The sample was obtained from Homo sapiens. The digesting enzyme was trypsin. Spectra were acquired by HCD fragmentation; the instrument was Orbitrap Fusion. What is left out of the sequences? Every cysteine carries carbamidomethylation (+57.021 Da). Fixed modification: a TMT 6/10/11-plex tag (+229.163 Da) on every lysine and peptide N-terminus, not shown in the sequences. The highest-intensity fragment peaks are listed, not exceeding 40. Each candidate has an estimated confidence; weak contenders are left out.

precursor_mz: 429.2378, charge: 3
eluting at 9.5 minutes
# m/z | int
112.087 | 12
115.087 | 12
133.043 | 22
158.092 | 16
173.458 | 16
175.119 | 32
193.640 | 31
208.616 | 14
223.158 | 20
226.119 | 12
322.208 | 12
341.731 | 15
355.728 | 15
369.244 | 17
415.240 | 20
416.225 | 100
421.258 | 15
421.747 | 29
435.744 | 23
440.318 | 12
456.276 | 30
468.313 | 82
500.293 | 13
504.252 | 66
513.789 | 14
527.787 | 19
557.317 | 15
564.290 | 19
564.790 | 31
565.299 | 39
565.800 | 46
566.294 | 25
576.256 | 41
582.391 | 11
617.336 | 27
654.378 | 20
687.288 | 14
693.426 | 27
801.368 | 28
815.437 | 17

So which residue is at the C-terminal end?
That is arginine (R).

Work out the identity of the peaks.
175.119: y1 +R, 416.225: y4 +PSG, 208.616: y4²⁺, 576.256: y5 +C, 801.368: y7 +PQ, 193.640: b1²⁺ +R, 582.391: b3 +VP, 355.728: b4²⁺ +Q, 435.744: b5²⁺ +C, 527.787: b7²⁺ +PS, 158.092: y1-NH3, 687.288: y6-NH3, 468.313: b2-NH3, 693.426: b4-NH3, 226.119: internal PQ, 112.087: Imm-R-NH3, 133.043: Imm-C(cam)

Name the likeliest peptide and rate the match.
RVPQCPSGR [99%]

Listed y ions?
y1, y4, y5 and y7.